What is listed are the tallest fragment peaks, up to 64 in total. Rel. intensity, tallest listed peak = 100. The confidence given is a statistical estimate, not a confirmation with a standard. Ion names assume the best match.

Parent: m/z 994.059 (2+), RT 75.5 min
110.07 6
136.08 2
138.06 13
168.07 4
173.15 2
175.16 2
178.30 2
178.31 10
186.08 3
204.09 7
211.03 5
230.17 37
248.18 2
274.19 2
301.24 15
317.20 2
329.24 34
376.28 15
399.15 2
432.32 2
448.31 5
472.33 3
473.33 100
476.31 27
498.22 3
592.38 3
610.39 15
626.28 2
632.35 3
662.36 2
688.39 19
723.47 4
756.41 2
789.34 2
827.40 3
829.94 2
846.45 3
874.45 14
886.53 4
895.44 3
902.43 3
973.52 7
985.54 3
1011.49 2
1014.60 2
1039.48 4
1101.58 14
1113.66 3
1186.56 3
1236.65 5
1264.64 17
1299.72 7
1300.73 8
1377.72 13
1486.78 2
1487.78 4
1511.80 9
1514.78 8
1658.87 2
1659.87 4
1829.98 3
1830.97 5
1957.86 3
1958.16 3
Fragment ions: y1 +K(+229.16) 376.28 | y2 +P 473.33 | y3 +H 610.39 | y4 +L 723.47 | y5 +Y 886.53 | y6 +Q 1014.60 | y7 +V 1113.66 | y9 +GE 1299.72 | y11 +PN(+0.98) 1511.80 | y11^2 756.41 | y12 +F 1658.87 | y12^2 829.94 | b1 +(+229.16)-V 329.24 | b2 +F 476.31 | b4 +PN(+0.98) 688.39 | b6 +GE 874.45 | b7 +V 973.52 | b8 +Q 1101.58 | b9 +Y 1264.64 | b10 +L 1377.72 | b11 +H 1514.78 | y3-H2O 592.38 | a1 301.24 | a2 448.31 | a6 846.45 | a9 1236.65 | a11 1486.78 | precursor-NH3^2 985.54 | int. PN(+0.98)GE 399.15 | int. PN(+0.98)GEV 498.22 | int. PN(+0.98)GEVQ 626.28 | imm. H 110.07 | imm. Y 136.08 | cleaved tag 230.17 | y9 M+1 1300.73 | a11 M+1 1487.78 | y12 M+1 1659.87
Proposed sequence: (+229.16)-VFPN(+0.98)GEVQYLHPK(+229.16) (high)
Modifications: a TMT 6/10/11-plex tag on the N-terminus, deamidation on N4 and a TMT 6/10/11-plex tag on K13 | Calculated monoisotopic mass: 1986.0980 Da | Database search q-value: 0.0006 | Neutral mass: 1986.103 Da | Residues whose order the peaks leave open: P3-N4, G5-E6

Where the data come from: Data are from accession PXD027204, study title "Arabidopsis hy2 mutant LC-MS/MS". Derived from Arabidopsis thaliana. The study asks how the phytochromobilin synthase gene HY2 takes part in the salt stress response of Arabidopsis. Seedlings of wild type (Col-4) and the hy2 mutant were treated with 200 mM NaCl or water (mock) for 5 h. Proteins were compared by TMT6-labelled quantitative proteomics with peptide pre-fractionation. The sample: strain: Col-4; material: seedlings; genotype: wild type; medium: half-strength Murashige and Skoog, 1% sucrose, agar; fraction: 5. Enzyme: trypsin. Fragmentation was carried out by HCD, with Orbitrap Fusion Lumos as the instrument.